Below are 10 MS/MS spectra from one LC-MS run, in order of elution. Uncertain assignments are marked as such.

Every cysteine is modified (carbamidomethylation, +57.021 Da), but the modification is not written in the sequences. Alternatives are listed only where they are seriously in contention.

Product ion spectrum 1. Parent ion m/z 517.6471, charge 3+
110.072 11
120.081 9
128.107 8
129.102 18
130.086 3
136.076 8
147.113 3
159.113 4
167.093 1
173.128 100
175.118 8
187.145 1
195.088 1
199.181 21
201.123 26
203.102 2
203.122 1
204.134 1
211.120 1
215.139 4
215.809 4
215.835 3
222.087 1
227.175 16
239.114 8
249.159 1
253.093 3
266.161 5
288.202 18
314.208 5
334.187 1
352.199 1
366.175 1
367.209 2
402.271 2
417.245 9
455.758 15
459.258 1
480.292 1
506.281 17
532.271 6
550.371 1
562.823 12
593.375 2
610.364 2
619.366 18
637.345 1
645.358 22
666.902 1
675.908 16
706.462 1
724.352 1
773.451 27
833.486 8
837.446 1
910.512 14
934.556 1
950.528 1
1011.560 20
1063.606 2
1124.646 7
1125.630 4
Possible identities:
* SIILITHKLDEIR	confident, 99%
Modifications: none
Matched intensity: 81%
Bond coverage: 11 of 12
Fragment assignments: 110.072 imm H; 173.128 a2; 175.118 y1; 187.145 internal-IT-CO; 199.181 internal-II-CO; 201.123 b2; 211.120 internal-TH-CO; 215.139 internal-IT; 227.175 internal-II; 239.114 internal-TH; 266.161 internal-HK; 288.202 y2; 314.208 b3; 334.187 internal-ITH-H2O; 352.199 internal-ITH; 367.209 internal-THK; 417.245 y3; 455.758 y7^2+; 480.292 internal-ITHK; 506.281 y8^2+; 532.271 y4; 562.823 y9^2+; 610.364 y10-H2O^2+; 619.366 y10^2+; 645.358 y5; 666.902 y11-H2O^2+; 675.908 y11^2+; 773.451 y6; 910.512 y7; 1011.560 y8; 1124.646 y9

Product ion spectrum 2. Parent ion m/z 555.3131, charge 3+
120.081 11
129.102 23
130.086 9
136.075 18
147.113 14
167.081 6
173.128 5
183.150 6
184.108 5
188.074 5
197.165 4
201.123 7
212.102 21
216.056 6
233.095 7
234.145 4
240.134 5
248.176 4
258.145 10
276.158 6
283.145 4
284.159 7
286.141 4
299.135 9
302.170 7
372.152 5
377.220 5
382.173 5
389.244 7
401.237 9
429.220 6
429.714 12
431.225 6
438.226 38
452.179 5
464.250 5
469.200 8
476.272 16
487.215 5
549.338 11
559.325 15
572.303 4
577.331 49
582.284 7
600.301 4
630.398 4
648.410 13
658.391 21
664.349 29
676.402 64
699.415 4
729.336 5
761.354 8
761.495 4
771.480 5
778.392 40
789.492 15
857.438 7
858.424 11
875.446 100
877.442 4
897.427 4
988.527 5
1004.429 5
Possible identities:
* KFTSIVLPNSTSIEK	confident, 99%
Modifications: none
Matched intensity: 82%
Bond coverage: 11 of 14
Fragment assignments: 120.081 imm F; 129.102 y1-H2O; 130.086 y1-NH3; 147.113 y1; 173.128 internal-SI-CO; 184.108 internal-PN-CO; 201.123 internal-SI; 212.102 internal-PN; 248.176 a2; 258.145 y2-H2O; 276.158 y2; 284.159 internal-TSI-H2O; 299.135 internal-PNS; 302.170 internal-TSI; 377.220 b3; 389.244 y3; 401.237 internal-TSIV; 429.220 y8-H2O^2+; 429.714 y8-NH3^2+; 438.226 y8^2+; 464.250 b4; 476.272 y4; 487.215 internal-PNSTS; 549.338 a5; 559.325 b5-H2O; 577.331 b5; 600.301 internal-PNSTSI; 648.410 a6; 658.391 b6-H2O; 664.349 y6; 676.402 b6; 761.495 a7; 771.480 b7-H2O; 778.392 y7; 789.492 b7; 857.438 y8-H2O; 858.424 y8-NH3; 875.446 y8; 988.527 y9

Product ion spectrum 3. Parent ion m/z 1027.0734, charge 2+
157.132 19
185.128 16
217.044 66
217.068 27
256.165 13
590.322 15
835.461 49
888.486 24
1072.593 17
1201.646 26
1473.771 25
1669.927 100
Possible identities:
* AIAQPVSGKEAIAQVAAVSSR	fairly confident, 90%
Modifications: none
Matched intensity: 70%
Bond coverage: 7 of 20
Fragment assignments: 157.132 a2; 185.128 b2; 256.165 b3; 590.322 y6; 835.461 y17^2+; 888.486 y9; 1072.593 y11; 1201.646 y12; 1669.927 y17

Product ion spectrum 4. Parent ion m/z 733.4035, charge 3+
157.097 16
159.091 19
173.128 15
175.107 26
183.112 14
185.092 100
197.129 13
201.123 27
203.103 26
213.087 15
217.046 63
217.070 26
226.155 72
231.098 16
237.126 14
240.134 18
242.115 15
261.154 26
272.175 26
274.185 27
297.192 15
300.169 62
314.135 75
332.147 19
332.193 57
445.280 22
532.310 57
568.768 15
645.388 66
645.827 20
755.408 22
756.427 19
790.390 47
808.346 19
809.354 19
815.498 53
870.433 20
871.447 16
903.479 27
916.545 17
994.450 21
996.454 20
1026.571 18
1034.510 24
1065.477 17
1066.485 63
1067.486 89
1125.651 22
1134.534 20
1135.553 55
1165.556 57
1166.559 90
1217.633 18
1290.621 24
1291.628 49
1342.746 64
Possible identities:
* TTEVEAPKPVETTGIISIANK	confident, 99%
Modifications: none
Matched intensity: 33%
Bond coverage: 10 of 20
Fragment assignments: 175.107 a2; 185.092 b2-H2O; 203.103 b2; 261.154 y2; 297.192 internal-APK; 314.135 b3-H2O; 332.147 b3; 332.193 y3; 445.280 y4; 532.310 y5; 645.388 y6; 815.498 y8; 916.545 y9; 1342.746 y13

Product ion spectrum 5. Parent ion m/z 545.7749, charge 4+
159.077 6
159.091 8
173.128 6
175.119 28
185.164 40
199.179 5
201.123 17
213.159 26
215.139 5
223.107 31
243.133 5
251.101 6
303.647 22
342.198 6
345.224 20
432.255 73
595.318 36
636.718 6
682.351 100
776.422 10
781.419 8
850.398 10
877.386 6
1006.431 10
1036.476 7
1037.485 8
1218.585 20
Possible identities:
* VLEADGHQWISYVSYSGIR	confident, 99%
Modifications: none
Matched intensity: 88%
Bond coverage: 10 of 18
Fragment assignments: 159.091 imm W; 173.128 internal-IS-CO; 175.119 y1; 185.164 a2; 201.123 internal-IS; 213.159 b2; 215.139 internal-LE-CO; 223.107 internal-SY-CO; 243.133 internal-LE; 251.101 internal-SY; 342.198 b3; 345.224 y3; 432.255 y4; 595.318 y5; 682.351 y6; 781.419 y7; 850.398 b8; 1036.476 b9; 1037.485 b9 iso1; 1218.585 b11-H2O

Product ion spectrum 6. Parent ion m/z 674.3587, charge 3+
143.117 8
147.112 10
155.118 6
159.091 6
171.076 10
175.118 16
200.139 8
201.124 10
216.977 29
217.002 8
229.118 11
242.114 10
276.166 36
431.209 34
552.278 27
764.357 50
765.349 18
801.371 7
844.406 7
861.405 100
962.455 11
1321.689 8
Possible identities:
* FKWGLTVNITPPDFETR	fairly confident, 90%
Modifications: none
Matched intensity: 67%
Bond coverage: 6 of 16
Fragment assignments: 159.091 imm W; 175.118 y1; 201.124 internal-TV; 276.166 b2; 431.209 y7^2+; 552.278 y4; 764.357 y6; 861.405 y7; 962.455 y8

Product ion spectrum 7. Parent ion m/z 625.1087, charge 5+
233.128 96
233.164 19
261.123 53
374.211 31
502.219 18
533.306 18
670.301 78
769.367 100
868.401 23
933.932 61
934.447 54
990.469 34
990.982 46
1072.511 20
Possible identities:
* TGDLDPAVIPYLMDNTEDFKTPEDIRR	tentative, 60%
* none of these	tentative, 40%
Fragment assignments: 233.128 internal-PY-CO; 261.123 internal-PY; 502.219 b5; 670.301 b7; 769.367 b8; 868.401 y14^2+; 933.932 y15^2+; 990.469 y16^2+

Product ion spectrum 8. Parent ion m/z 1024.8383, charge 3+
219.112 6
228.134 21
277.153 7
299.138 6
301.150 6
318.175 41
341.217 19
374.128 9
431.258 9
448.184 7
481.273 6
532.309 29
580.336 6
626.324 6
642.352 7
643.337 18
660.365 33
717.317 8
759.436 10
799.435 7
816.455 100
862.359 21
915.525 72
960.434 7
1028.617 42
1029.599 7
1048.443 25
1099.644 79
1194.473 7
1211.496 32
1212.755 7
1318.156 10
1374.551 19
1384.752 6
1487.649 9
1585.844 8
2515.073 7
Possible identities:
* FANDKNGDWYYLNSDGIALVGVQTINGK	confident, 99%
Modifications: none
Matched intensity: 90%
Bond coverage: 17 of 27
Fragment assignments: 219.112 b2; 228.134 internal-LN; 277.153 internal-YL; 301.150 y3-NH3; 318.175 y3; 341.217 internal-ALVG; 374.128 internal-NSDG; 431.258 y4; 448.184 b4; 532.309 y5; 642.352 y6-H2O; 643.337 y6-NH3; 660.365 y6; 759.436 y7; 799.435 y8-NH3; 816.455 y8; 862.359 b8; 915.525 y9; 1028.617 y10; 1048.443 b9; 1099.644 y11; 1194.473 b10-NH3; 1211.496 b10; 1374.551 b11; 1384.752 y14; 1487.649 b12; 1585.844 y16

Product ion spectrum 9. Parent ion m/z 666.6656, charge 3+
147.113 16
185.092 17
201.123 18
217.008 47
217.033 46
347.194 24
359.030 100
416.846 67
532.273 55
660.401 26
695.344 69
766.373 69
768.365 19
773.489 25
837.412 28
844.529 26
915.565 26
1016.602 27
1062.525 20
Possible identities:
* IGYNLELSGDVAAYGQAEK	fairly confident, 90%
Modifications: none
Matched intensity: 39%
Bond coverage: 7 of 18
Fragment assignments: 147.113 y1; 347.194 y3; 532.273 y5; 695.344 y6; 766.373 y7; 837.412 y8; 1062.525 b10

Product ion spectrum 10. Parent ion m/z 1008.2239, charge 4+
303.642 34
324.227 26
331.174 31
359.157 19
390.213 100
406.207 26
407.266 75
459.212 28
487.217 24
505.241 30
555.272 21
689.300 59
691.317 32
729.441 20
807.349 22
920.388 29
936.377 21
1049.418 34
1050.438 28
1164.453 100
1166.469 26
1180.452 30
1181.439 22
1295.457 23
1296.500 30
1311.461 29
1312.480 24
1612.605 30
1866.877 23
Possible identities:
* SAAEQIDYIEELVNKYPIITIEDAM(+15.99)DENDWDGWK	fairly confident, 90%
Modifications: oxidation on M25
Matched intensity: 45%
Bond coverage: 9 of 33
Fragment assignments: 324.227 internal-PII; 359.157 b4; 390.213 y3; 406.207 internal-NKY; 487.217 b5; 505.241 y4; 691.317 y5; 920.388 y7; 1049.418 y8; 1164.453 y9; 1866.877 b16

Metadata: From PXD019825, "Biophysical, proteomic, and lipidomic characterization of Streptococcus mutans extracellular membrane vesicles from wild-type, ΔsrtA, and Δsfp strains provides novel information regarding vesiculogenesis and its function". The analysed material came from Streptococcus mutans serotype C. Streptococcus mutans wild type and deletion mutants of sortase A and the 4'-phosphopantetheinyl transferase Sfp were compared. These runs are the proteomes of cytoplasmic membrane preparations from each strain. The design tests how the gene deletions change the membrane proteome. Experimental condition: material: cytoplasmic membrane; medium: Terleckyj defined medium; genotype: srtA deletion. Cleaved with trypsin. Which instrument? Q Exactive HF.